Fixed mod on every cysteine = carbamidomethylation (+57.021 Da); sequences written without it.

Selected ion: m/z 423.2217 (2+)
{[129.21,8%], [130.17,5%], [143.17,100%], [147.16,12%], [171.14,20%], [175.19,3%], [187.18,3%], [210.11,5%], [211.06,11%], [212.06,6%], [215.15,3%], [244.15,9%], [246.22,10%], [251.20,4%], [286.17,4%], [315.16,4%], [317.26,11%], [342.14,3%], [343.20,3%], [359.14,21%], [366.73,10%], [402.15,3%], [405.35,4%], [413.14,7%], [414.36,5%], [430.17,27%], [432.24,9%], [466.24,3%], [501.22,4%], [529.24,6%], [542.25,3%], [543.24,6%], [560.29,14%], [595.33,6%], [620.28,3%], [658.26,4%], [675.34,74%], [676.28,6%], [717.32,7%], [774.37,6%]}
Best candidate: AVDQDAVK (0.99)
Mods: none; Monoisotopic mass: 844.4290 Da; Error: -0.2 ppm
Identified fragments:
{[129.21,8%] <y1-H2O>, [130.17,5%] <?>, [143.17,100%] <a2>, [147.16,12%] <y1>, [171.14,20%] <b2>, [175.19,3%] <?>, [187.18,3%] <?>, [210.11,5%] <?>, [211.06,11%] <?>, [212.06,6%] <?>, [215.15,3%] <?>, [244.15,9%] <?>, [246.22,10%] <y2>, [251.20,4%] <?>, [286.17,4%] <b3>, [315.16,4%] <?>, [317.26,11%] <y3>, [342.14,3%] <?>, [343.20,3%] <?>, [359.14,21%] <?>, [366.73,10%] <?>, [402.15,3%] <?>, [405.35,4%] <?>, [413.14,7%] <?>, [414.36,5%] <?>, [430.17,27%] <?>, [432.24,9%] <y4>, [466.24,3%] <?>, [501.22,4%] <a5>, [529.24,6%] <b5>, [542.25,3%] <y5-H2O>, [543.24,6%] <y5-NH3>, [560.29,14%] <y5>, [595.33,6%] <?>, [620.28,3%] <?>, [658.26,4%] <y6-NH3>, [675.34,74%] <y6>, [676.28,6%] <y6 isotope>, [717.32,7%] <?>, [774.37,6%] <y7>}

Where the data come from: Organism(s): Salmonella phage SPN3US. The sample: material: cells; medium: M9CA medium with glucose. The peptides come from proteins digested with trypsin. The experiment used Orbitrap Fusion Lumos as its mass spectrometer. MS2 resolution: low (0.5 m/z tolerance).